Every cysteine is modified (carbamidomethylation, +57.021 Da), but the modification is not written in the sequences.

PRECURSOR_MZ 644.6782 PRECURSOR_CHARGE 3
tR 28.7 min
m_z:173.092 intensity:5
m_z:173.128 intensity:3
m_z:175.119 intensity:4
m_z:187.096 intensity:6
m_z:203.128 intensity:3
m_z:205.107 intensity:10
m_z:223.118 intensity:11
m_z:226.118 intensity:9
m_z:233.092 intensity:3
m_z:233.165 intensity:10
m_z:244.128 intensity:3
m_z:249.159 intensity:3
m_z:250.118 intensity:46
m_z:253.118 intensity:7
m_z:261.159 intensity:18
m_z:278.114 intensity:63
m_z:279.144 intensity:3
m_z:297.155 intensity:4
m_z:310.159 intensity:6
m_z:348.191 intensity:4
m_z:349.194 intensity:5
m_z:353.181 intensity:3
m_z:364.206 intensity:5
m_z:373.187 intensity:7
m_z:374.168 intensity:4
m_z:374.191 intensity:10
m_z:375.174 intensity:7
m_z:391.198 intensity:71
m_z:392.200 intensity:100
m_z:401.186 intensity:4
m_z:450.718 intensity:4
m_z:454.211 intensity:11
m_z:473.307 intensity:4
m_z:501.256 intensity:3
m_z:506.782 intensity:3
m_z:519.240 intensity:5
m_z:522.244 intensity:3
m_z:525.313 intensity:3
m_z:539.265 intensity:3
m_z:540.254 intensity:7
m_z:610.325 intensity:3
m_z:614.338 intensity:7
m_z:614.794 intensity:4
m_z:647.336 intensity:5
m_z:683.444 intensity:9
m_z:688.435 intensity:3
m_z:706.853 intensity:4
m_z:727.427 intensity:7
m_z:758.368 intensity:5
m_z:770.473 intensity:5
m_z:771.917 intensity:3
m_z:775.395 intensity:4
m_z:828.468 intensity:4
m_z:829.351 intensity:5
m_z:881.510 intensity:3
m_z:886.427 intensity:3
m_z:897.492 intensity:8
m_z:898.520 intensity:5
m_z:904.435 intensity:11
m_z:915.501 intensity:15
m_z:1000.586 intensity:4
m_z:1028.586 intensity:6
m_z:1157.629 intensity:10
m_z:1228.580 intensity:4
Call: ASWRIITSIEQKEENK (0.99)
PTMs: none
Precursor error: +0.8 ppm
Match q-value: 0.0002
Precursor neutral mass: 1931.013 Da
Residues the ladder does not order: A1-R4, N15-K16
Peak identities: y2-NH3 = 244.128, y2 = 261.159, b4 = 501.256, y4 = 519.240, b5 = 614.338, y5 = 647.336, b6 = 727.427, y6-NH3 = 758.368, b13²⁺ = 771.917, y6 = 775.395, b7 = 828.468, y7-H2O = 886.427, b8-H2O = 897.492, y7 = 904.435, b8 = 915.501, a9 = 1000.586, b9 = 1028.586, b10 = 1157.629

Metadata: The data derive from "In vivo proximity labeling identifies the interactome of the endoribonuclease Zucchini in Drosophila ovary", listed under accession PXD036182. Source species: Drosophila melanogaster. The sample: material: ovary; extract: streptavidin-enriched biotinylated peptides. Enzyme: trypsin. MS/MS on Orbitrap Eclipse, fragmentation by HCD.